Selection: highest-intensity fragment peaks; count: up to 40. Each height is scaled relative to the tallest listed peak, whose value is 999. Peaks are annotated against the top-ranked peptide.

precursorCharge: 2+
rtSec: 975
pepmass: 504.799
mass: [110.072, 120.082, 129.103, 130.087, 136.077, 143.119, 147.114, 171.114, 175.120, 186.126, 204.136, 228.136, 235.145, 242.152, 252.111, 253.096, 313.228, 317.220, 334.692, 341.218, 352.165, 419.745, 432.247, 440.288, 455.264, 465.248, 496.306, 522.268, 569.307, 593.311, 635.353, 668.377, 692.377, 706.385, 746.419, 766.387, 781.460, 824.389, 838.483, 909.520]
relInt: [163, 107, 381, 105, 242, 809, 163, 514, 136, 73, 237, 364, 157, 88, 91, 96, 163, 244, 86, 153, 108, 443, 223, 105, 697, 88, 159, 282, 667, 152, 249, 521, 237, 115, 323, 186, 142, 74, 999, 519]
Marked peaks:
ion	m/z
y1	147.114
y2	204.136
y3	317.220
y4	432.247
y5	569.307
y6	668.377
y6++	334.692
y7	781.460
y8	838.483
y8++	419.745
y9	909.520
y9++	455.264
b2	171.114
b3	228.136
b4	341.218
b5	440.288
b7	692.377
y1-H2O	129.103
y1-NH3	130.087
y2-H2O	186.126
a2	143.119
a4	313.228
internal-AGL	242.152
internal-HD	253.096
internal-VHD	352.165
internal-LVHD	465.248
immonium H	110.072
Proposed peptide: VAGLVHDIGK
Certainty: 99%
Modified residues: none
Elemental formula: C45H77N13O13
Calculated mass: 1007.5764 Da
Matched intensity: 79%
Cleavages seen: 9 of 9
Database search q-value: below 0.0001
Protein: Histidine kinase (C3Y92_11195, A0A4P6HKJ5)
Position in protein: 312-321
Neutral mass: 1007.583 Da

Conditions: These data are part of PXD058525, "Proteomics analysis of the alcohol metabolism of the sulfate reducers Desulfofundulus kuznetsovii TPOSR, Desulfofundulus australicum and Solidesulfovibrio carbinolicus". Label-free proteomics of sulfate-reducing bacteria grown on different alcohols as electron donors, with lactate as a non-alcohol control, to identify the alcohol dehydrogenases and aldehyde oxidoreductases used. Desulfofundulus kuznetsovii TPOSR was grown on methanol, ethanol, propanediols, butanol, pentanol and heptanol, with and without cobalt and vitamin B12. Desulfofundulus australicum and Solidesulfovibrio carbinolicus were grown on methanol, ethanol and lactate, in biological triplicates. Experimental condition: material: cells; genotype: wild type; treatment: electron donor: methanol; dose: 20 mM; medium: sulfate basal medium with cobalt and vitamin B12; time: mid-exponential phase. Peptides were generated by digestion with trypsin. The measurements used Orbitrap Exploris 480 as the mass spectrometer and HCD for fragmentation.